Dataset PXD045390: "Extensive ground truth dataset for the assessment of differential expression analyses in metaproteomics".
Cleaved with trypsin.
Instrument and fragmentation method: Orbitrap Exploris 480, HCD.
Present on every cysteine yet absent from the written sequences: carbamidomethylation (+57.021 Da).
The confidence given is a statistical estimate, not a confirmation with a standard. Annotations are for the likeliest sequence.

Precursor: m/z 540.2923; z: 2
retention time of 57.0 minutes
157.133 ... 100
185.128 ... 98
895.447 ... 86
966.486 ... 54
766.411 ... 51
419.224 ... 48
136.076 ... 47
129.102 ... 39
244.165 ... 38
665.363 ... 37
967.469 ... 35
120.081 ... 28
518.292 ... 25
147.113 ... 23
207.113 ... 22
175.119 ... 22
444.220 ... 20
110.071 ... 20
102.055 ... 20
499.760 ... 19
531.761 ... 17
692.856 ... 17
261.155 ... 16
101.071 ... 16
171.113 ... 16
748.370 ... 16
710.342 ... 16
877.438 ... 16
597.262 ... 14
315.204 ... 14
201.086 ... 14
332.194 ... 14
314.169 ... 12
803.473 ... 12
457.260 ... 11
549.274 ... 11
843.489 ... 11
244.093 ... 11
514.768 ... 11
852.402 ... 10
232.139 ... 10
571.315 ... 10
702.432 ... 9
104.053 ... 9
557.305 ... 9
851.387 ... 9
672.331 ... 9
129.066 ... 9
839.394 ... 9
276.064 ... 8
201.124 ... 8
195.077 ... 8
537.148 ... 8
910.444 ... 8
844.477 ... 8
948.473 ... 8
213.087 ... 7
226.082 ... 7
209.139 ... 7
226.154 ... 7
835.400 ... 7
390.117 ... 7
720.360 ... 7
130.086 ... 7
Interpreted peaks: 147.113 is y1; 261.155 is y2; 332.194 is y3; 419.224 is y4; 518.292 is y5; 665.363 is y6; 766.411 is y7; 895.447 is y8; 966.486 is y9; 185.128 is b2; 314.169 is b3; 129.102 is y1-18; 130.086 is y1-17; 877.438 is y8-18; 948.473 is y9-18; 157.133 is a2; 201.086 is internal-AE; 102.055 is immonium E; 120.081 is immonium F
Top candidate: LAETFVSANK 0.99
Modifications: none
Formula: C48H78N12O16
Monoisotopic mass: 1078.5659 Da
Precursor mass error: +3.9 ppm
Intensity explained: 53%
Bond coverage: 9 of 9
Protein: site-specific DNA-methyltransferase (adenine-specific) (RL4665, Q1MA91)
Observed mass: 1078.570 Da